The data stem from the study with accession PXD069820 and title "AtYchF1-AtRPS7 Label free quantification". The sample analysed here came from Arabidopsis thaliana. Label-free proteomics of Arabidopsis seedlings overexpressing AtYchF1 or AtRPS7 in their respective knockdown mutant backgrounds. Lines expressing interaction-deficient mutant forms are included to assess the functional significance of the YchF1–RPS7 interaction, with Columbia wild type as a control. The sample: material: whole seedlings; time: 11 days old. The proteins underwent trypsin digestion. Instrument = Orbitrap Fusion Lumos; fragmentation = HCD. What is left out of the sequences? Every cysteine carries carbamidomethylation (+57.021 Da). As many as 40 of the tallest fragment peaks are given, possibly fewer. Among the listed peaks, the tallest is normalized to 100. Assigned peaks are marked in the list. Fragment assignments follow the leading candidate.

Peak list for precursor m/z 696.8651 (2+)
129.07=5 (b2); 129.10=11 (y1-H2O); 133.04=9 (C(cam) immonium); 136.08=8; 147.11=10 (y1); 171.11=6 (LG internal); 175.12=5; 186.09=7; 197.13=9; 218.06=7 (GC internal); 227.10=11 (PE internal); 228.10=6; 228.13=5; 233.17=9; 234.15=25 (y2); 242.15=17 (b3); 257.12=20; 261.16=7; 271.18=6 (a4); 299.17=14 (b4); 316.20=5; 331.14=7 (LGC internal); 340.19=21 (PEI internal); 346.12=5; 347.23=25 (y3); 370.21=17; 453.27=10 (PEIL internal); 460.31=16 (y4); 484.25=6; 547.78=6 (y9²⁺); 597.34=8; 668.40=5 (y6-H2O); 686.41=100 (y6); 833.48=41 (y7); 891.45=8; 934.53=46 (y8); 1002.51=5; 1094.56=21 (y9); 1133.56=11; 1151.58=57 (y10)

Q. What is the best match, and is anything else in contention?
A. GALGCTFPEILSK
Match confidence: confident
Next best: none close

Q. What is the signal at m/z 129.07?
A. The peak at m/z 129.07 is b2: the first 2 residues (GA), charge 1+.

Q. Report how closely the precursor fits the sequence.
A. The m/z calculates to 696.8632, so the error is +2.7 ppm.

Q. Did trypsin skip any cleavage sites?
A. It has none.

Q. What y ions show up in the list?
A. y1, y2, y3, y4, y6, y7, y8, y9 and y10.